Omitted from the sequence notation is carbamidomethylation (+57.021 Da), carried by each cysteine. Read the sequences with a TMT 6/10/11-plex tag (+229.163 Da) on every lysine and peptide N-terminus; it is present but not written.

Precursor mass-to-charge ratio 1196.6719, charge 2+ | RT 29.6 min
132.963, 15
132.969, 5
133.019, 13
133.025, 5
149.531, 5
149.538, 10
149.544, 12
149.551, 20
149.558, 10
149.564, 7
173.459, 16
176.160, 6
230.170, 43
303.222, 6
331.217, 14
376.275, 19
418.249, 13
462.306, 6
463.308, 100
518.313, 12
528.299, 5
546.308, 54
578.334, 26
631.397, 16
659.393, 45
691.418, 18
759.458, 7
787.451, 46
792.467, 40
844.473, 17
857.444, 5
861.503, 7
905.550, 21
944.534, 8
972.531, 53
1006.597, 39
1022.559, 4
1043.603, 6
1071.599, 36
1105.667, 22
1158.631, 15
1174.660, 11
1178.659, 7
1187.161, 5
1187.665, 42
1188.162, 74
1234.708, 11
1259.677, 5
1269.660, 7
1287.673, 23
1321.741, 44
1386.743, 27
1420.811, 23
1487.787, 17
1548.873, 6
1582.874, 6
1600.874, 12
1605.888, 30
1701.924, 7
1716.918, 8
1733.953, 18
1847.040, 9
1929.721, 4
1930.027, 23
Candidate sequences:
1) TSQIQGQVSEVTLTLDSK 0.99
PTMs: only the fixed ones
Molecular formula: C97[13C]8H180N24[15N]2O36
Precursor error: +1.2 ppm
Share of listed intensity explained: 86%
Backbone bonds with an ion: 17 of 17
Protein: Protein-glutamine gamma-glutamyltransferase 4 (TGM4, P49221)
Protein positions: 529-546
Protein's organism: Homo sapiens
Identified fragments:
230.170	tag ion
303.222	a1
331.217	b1
376.275	y1
418.249	b2
463.308	y2
518.313	a3
528.299	b3-18
546.308	b3
578.334	y3
631.397	a4
659.393	b4
691.418	y4
759.458	a5
787.451	b5
792.467	y5
844.473	b6
905.550	y6
944.534	a7
972.531	b7
1006.597	y7
1022.559	y17-18^2+
1043.603	a8
1071.599	b8
1105.667	y8
1158.631	b9
1187.665	p-18^2+
1188.162	p-17^2+
1234.708	y9
1259.677	a10
1269.660	b10-18
1287.673	b10
1321.741	y10
1386.743	b11
1420.811	y11
1487.787	b12
1548.873	y12
1582.874	b13-18
1600.874	b13
1605.888	y13
1701.924	b14
1716.918	y14-17
1733.953	y14
1847.040	y15
1930.027	b16

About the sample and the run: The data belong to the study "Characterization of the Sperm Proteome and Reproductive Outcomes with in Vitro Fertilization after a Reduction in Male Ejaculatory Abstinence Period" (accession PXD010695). Sample species: Homo sapiens. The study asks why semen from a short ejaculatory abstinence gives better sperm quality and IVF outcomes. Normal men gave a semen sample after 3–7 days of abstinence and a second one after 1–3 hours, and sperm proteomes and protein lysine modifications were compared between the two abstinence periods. Sample details: material: sperm from semen; clinical group: normal. The digestion used trypsin. Acquired on Orbitrap Fusion with HCD.